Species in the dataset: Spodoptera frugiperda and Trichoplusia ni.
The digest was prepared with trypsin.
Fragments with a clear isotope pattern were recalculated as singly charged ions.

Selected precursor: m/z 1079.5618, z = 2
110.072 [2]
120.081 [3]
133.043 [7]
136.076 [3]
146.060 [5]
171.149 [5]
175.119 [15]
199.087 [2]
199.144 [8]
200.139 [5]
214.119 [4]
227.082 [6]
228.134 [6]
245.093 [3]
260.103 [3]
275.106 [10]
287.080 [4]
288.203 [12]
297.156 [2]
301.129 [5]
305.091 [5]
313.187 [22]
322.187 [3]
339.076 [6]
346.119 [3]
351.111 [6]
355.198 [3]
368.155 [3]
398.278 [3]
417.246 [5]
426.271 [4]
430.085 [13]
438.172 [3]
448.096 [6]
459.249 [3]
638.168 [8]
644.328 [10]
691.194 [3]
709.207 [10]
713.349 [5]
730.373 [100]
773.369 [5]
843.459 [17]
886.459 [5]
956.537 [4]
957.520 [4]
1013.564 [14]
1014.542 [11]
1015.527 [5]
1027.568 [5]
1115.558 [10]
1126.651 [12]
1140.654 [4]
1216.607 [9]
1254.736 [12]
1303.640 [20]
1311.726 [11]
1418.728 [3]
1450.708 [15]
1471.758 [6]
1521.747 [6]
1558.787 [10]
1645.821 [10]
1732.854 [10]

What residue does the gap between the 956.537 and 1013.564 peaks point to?
Gap: 57.027 | Match: glycine (G) | Residue mass: 57.021

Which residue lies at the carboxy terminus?
Arginine (R)

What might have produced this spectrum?
  VVNLSSSC[Carbamidomethyl]GQLGLIPSEELR (very high, 99%)

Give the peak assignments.
ion	m/z
Imm-C(cam)	133.043
a2	171.149
y1	175.119
b2	199.144
internal-NL-CO	200.139
internal-VN	214.119
internal-NL	228.134
internal-SC[Carbamidomethyl]G-H2O	287.080
y2	288.203
internal-SC[Carbamidomethyl]G	305.091
b3	313.187
internal-C[Carbamidomethyl]GQ	346.119
a4	398.278
y3	417.246
b4	426.271
y6-NH3	713.349
y6	730.373
y7	843.459
y8	956.537
y9	1013.564
y10	1126.651
y12	1311.726
y13	1471.758
y14	1558.787
y15	1645.821
y16	1732.854

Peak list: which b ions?
b2, b3 and b4.

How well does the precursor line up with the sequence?
The calculated value is m/z 1079.5623, and the resulting error is -0.4 ppm.

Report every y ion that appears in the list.
y1, y2, y3, y6, y7, y8, y9, y10, y12, y13, y14, y15 and y16.